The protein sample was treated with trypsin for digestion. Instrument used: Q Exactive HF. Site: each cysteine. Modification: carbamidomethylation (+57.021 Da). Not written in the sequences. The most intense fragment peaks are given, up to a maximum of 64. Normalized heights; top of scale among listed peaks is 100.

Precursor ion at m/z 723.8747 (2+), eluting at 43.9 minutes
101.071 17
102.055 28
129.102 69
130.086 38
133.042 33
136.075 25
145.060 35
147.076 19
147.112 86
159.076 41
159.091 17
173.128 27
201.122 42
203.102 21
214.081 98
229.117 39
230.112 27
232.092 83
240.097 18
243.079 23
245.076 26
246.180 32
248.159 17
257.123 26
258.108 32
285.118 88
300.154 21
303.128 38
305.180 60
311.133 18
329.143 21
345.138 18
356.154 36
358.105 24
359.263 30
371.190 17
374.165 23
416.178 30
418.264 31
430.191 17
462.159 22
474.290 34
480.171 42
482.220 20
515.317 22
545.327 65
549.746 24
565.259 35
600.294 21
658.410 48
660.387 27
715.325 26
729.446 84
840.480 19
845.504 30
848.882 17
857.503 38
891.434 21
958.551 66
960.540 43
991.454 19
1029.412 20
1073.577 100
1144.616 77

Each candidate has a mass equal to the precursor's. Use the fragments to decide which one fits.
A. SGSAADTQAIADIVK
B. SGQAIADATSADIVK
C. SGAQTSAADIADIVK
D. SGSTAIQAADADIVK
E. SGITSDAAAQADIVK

A; SGSAADTQAIADIVK.

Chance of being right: 99%
Interpreted peaks:
ion	m/z
y1	147.11
y2	246.18
y3	359.26
y4	474.29
y5	545.33
y6	658.41
y7	729.45
y8	857.50
y9	958.55
y10	1073.58
y11	1144.62
b2	145.06
b3	232.09
b4	303.13
b5	374.17
y1-18	129.10
y1-17	130.09
y8-17	840.48
b3-18	214.08
b4-18	285.12
b5-18	356.15
int SA	159.08
int DI-28	201.12
int DI	229.12
int TQ	230.11
int AAD	258.11
int IAD	300.15
int DTQ	345.14
int AIAD	371.19
int ADTQ	416.18
imm. Q	101.07